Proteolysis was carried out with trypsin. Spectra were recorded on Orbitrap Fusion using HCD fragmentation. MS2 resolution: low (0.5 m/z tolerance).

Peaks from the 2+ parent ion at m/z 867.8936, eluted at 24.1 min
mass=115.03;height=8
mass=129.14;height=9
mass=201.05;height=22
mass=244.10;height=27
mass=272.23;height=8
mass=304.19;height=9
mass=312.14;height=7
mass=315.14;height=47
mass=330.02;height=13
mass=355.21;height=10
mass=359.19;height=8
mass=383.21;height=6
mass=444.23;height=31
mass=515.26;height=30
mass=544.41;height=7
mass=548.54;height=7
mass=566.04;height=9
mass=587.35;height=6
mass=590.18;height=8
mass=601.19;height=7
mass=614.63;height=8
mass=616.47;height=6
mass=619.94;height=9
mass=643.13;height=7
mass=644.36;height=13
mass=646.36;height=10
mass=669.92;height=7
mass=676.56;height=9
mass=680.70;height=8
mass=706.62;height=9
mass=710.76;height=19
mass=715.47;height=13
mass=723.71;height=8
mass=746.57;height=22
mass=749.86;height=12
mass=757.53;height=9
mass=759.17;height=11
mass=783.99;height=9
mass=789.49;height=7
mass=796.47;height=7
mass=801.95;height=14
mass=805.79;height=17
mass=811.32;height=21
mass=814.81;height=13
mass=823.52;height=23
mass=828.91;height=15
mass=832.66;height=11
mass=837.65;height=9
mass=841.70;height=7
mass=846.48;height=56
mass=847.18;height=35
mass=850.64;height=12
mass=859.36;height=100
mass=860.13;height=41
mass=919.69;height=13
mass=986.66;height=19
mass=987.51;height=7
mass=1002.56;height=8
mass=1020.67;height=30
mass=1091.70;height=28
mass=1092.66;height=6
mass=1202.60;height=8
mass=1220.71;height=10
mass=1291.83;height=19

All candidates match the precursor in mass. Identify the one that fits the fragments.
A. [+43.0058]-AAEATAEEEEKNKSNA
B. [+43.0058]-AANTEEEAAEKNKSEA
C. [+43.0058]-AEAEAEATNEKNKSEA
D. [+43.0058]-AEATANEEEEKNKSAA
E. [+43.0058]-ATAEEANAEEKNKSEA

C = [+43.0058]-AEAEAEATNEKNKSEA.

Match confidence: 90%
Assignments: 115.03 b1, 244.10 b2, 315.14 b3, 444.23 b4, 515.26 b5, 548.54 y5, 616.47 a6, 644.36 b6, 676.56 y6, 715.47 b7, 746.57 y14(2+), 759.17 b14(2+), 805.79 y7, 811.32 y15(2+), 823.52 b15(2+), 859.36 precursor-H2O(2+), 919.69 y8, 1002.56 y9-H2O, 1020.67 y9, 1091.70 y10, 1092.66 y10 M+1, 1202.60 y11-H2O, 1220.71 y11, 1291.83 y12